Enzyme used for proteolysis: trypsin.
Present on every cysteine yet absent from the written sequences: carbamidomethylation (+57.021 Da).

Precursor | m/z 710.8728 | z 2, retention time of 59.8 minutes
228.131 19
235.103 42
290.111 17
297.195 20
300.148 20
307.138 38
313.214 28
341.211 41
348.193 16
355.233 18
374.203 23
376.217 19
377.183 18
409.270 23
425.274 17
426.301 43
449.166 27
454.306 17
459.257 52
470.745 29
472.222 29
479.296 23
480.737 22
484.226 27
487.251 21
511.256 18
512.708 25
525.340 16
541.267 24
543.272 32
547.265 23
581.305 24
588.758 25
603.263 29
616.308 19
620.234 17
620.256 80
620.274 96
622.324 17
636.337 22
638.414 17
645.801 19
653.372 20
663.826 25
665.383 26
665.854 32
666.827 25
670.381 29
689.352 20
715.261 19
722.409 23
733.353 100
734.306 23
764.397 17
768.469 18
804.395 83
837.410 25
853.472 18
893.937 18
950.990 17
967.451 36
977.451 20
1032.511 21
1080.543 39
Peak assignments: y2 = 307.138, y5 = 620.274, y6 = 733.353, y7 = 804.395, y8 = 967.451, y8^2 = 484.226, y9 = 1080.543, b5 = 454.306, b7-H2O = 670.381, internal ALY = 348.193
Possible sequences:
1. GVLALYALPDTCK, probability 0.99
Modified residues: only the fixed ones
Formula: C64H105N15O19S
Monoisotopic mass: 1419.7432 Da
Backbone bonds with an ion: 6 of 12
Measured neutral mass: 1419.731 Da
Order taken from the database: G1-A4, P9-T11, C12-K13